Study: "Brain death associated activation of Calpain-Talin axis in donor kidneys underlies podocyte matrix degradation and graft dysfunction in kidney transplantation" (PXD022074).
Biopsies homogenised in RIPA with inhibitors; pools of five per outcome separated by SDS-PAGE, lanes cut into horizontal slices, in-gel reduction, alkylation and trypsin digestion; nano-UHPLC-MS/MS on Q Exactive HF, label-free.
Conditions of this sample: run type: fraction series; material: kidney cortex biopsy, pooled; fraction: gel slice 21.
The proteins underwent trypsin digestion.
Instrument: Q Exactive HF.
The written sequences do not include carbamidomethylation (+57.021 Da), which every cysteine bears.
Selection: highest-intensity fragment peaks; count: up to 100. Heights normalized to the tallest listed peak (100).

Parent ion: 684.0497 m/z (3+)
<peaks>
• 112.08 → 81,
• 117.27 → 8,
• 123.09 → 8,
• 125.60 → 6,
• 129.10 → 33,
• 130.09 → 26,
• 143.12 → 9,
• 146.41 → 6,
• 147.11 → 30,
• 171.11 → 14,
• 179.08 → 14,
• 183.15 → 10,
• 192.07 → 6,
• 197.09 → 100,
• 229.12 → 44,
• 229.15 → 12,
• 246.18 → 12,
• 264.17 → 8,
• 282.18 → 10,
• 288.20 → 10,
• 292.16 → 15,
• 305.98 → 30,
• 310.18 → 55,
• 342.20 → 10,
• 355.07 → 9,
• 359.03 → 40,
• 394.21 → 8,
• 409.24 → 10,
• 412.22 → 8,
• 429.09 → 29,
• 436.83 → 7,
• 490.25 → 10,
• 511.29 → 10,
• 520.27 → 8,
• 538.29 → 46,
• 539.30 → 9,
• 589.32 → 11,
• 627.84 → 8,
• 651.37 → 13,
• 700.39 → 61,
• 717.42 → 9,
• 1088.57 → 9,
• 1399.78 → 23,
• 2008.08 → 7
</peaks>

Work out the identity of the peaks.
m/z 147.11: y1
m/z 246.18: y2
m/z 490.25: y4
m/z 589.32: y5
m/z 717.42: y6
m/z 1088.57: y9
m/z 1399.78: y12
m/z 700.39: y12++
m/z 197.09: b2
m/z 310.18: b3
m/z 409.24: b4
m/z 538.29: b5
m/z 651.37: b6
m/z 129.10: y1-H2O
m/z 130.09: y1-NH3
m/z 229.15: y2-NH3
m/z 179.08: b2-H2O
m/z 292.16: b3-H2O
m/z 520.27: b5-H2O
m/z 112.08: a1
m/z 282.18: a3
m/z 143.12: int GI-CO
m/z 171.11: int GI
m/z 229.12: int VE
m/z 342.20: int IVE

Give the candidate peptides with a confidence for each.
[Acetyl]-PGIVELPTLEELKVDEVK
ID confidence: high
Close rivals: -

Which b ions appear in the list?
b2, b3, b4, b5 and b6.